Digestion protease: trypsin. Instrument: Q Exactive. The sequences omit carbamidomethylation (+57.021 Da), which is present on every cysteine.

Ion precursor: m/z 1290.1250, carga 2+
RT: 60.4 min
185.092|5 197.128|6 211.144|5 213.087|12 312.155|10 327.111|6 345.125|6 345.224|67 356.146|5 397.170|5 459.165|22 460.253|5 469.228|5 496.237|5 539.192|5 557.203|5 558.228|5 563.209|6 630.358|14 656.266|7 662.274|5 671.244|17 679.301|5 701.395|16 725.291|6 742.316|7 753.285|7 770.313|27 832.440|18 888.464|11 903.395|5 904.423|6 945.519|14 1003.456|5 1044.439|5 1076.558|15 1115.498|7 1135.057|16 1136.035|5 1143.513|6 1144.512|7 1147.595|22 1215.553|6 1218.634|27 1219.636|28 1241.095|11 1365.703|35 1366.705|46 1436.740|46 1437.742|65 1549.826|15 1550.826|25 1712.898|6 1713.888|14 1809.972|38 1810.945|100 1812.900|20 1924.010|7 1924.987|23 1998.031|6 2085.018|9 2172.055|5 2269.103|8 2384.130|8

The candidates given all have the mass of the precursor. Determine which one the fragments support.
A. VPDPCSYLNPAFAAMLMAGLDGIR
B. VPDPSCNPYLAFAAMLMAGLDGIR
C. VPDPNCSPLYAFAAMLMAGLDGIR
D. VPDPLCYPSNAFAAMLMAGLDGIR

B, i.e. VPDPSCNPYLAFAAMLMAGLDGIR. The counts of b and y ions that match are 16 for A, 19 for B, 17 for C and 14 for D.

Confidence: 99%
Explained peaks: 185.092 is internal-PS, 197.128 is b(2)+, 213.087 is internal-PD, 312.155 is b(3)+, 327.111 is internal-PSC-H2O, 345.125 is internal-PSC, 345.224 is y(3)+, 397.170 is internal-PDPS, 459.165 is internal-PSCN, 460.253 is y(4)+, 496.237 is b(5)+, 557.203 is internal-PDPSC, 630.358 is y(6)+, 656.266 is b(6)+, 671.244 is internal-PDPSCN, 701.395 is y(7)+, 742.316 is a(7)+, 753.285 is b(7)-NH3+, 770.313 is b(7)+, 832.440 is y(8)+, 945.519 is y(9)+, 1076.558 is y(10)+, 1143.513 is b(10)+, 1144.512 is b(10)+ 13C, 1147.595 is y(11)+, 1218.634 is y(12)+, 1219.636 is y(12)+ 13C, 1365.703 is y(13)+, 1366.705 is y(13)+ 13C, 1436.740 is y(14)+, 1437.742 is y(14)+ 13C, 1549.826 is y(15)+, 1550.826 is y(15)+ 13C, 1712.898 is y(16)+